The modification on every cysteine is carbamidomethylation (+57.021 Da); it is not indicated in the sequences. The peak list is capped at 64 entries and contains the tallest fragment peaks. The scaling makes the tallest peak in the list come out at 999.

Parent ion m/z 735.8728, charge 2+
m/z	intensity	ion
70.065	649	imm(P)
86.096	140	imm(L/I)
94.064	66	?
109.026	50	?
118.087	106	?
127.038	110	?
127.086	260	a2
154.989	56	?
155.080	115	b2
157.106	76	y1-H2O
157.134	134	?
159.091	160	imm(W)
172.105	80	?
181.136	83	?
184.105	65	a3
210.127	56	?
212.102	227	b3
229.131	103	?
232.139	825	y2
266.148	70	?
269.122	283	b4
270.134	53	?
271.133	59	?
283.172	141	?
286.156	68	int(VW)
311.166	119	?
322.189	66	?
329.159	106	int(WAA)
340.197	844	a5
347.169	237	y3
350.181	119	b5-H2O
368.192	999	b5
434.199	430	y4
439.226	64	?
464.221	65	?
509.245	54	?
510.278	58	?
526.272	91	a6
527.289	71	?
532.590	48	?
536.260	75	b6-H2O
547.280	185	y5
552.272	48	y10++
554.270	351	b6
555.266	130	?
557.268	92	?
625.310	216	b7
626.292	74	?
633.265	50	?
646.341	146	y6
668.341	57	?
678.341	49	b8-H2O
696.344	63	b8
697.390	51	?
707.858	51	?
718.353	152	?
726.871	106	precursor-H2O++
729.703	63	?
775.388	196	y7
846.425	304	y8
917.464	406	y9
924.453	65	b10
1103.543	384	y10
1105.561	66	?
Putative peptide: GPGGVWAAEVISN[Deamidated]GR
Confidence in the match: confident, 99%
Mass error: +3.2 ppm; Protein's organism: Capra hircus; Precursor neutral mass: 1469.731 Da

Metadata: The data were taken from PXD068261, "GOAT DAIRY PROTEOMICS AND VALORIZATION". The sample originates from Capra hircus. Conditions of this sample: strain: Murciano-Granadina; material: mature milk whey; time: full lactation; method: reversed-phase LC-MS/MS, positive mode, Q-TOF. Protease for the digest: trypsin.